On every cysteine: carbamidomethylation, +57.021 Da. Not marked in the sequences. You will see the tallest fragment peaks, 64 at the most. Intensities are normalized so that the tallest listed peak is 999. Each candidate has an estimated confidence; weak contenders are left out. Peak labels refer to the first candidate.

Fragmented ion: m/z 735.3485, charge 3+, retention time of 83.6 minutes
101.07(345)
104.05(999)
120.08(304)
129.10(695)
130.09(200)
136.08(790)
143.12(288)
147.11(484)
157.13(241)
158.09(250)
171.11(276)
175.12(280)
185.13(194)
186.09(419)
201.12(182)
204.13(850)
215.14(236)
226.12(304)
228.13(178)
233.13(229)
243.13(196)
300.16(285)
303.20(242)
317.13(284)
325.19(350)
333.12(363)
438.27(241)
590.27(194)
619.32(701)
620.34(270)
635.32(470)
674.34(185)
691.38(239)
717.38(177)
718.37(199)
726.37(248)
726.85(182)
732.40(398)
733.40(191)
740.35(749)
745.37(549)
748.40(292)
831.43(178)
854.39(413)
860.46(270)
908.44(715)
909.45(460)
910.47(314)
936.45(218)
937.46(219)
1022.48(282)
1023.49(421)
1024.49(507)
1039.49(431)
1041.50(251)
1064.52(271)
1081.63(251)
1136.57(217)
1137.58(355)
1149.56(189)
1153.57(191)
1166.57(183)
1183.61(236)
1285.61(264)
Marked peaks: y1+ (147.11), y2+ (204.13), y3+ (303.20), y6+ (619.32), y7+ (732.40), y8+ (860.46), y10+ (1064.52), b6+ (674.34), b7+ (745.37), b8+ (908.44), b9+ (1039.49), y1-H2O+ (129.10), y1-NH3+ (130.09), b11-H2O++ (590.27), a7+ (717.38), internal-DLA (300.16), internal-GQM (317.13), internal-GM(+15.99)Q (333.12), immonium Q (101.07), immonium M (104.05), immonium Y (136.08)
Match: TSEKDLAYMTGM(+15.99)QIGQMVGK
Probability correct: 95%
Other candidates: none
Mods: oxidation on M12
Precursor mass error: -3.9 ppm
Share of listed intensity explained: 44%
Bond coverage: 11 of 19
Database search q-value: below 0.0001
Residues whose order the peaks leave open: T1-L6, G11-M12, G15-M17

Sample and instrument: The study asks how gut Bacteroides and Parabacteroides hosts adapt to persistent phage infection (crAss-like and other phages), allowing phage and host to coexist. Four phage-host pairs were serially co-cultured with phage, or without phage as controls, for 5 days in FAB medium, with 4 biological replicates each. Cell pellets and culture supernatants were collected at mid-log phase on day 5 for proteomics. Pellets and lyophilized supernatants were lysed in SDS/TEAB, reduced with DTT, alkylated with IAA and trypsin-digested on S-Trap columns. 1D nanoLC-MS/MS ran on a 75 cm C18 column with a 140 min gradient on an Orbitrap Exploris 480, top-15 DDA. The sample was digested using trypsin. The instrument was Orbitrap Exploris 480, and the fragmentation method was HCD.